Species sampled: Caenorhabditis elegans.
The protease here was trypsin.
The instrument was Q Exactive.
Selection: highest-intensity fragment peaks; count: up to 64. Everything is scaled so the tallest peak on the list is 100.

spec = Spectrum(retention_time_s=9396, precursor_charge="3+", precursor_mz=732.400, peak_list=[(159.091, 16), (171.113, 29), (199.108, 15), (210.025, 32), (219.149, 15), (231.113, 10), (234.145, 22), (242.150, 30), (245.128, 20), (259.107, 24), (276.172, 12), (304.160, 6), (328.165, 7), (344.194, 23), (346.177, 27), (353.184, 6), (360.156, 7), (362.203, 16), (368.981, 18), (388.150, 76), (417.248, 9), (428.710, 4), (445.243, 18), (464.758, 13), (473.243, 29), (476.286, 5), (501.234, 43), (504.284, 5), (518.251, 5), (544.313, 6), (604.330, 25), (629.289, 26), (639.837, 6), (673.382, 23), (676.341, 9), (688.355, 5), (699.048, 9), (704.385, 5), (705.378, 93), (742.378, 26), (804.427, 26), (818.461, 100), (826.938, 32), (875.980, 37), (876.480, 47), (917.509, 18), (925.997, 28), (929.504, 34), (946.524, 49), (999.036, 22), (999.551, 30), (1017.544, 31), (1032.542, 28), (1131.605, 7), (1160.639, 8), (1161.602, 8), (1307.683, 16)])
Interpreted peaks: 673.382 -> y(6)+; 804.427 -> y(7)+; 917.509 -> y(8)+; 1032.542 -> y(9)+; 1160.639 -> y(10)+; 1307.683 -> y(11)+; 875.980 -> y(16)++; 999.036 -> y(18)++; 199.108 -> b(2)+; 346.177 -> b(3)+; 445.243 -> b(4)+; 544.313 -> b(5)+; 688.355 -> b(7)+; 639.837 -> b(12)++; 328.165 -> b(3)-H2O+; 1017.544 -> b(10)-H2O+; 171.113 -> a(2)+; 417.248 -> a(4)+; 344.194 -> internal PFV; 360.156 -> internal DLM; 476.286 -> internal TVFK; 876.480 -> y(16)++ isotope
Suggested sequence: TPFVVSGTVFKDLMAVDLQK (0.99)
Molecular formula: C101H163N23O29S
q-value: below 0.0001
Protein match: Probable 3-ketoacyl-CoA thiolase (hadb-1, P34255)
Protein positions: 34-53
Protein's organism: Caenorhabditis elegans
Observed mass: 2194.178 Da
Residues whose order the peaks leave open: T1-P2, S6-G7, T8-V9, A15-K20